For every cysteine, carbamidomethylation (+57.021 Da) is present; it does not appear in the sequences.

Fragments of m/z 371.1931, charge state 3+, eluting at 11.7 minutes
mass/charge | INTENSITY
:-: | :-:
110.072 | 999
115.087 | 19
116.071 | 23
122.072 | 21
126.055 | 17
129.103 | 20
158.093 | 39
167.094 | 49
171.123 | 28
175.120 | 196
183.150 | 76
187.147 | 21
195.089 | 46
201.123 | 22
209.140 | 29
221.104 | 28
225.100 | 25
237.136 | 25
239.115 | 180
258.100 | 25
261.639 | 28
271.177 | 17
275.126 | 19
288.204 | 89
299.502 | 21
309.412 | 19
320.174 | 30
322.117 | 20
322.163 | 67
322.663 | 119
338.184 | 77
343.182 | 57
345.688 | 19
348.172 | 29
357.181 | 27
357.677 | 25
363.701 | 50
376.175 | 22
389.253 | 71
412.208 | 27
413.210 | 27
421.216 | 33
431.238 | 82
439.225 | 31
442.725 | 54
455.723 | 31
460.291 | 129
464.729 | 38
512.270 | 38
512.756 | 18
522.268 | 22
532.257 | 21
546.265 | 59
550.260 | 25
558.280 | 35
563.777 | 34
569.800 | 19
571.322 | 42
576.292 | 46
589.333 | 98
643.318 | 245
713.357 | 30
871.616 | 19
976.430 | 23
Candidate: IAM[+15.9949]VDPFFR
How sure: tentative
Could also be: n/a
What each peak is: b(6) at 643.318, y(1) at 175.120, b(4) at 431.238, b(5) at 546.265, y(1)-NH3 at 158.093
Probable co-eluting peptide: THVTHHPISDHEATLR [z=5] - b(2) at 239.115, y(2) at 288.204, b(3) at 338.184, y(3) at 389.253, y(4) at 460.291, b(5) at 576.292, y(5) at 589.333

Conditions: Organism(s): Homo sapiens. Sample details: strain: 293T; material: cell lysate; genotype: FLAG-DDHD2 overexpression; treatment: oleic acid; extract: anti-FLAG immunoprecipitation. Peptides were produced with trypsin as the protease. Acquired on Orbitrap Fusion Lumos with HCD.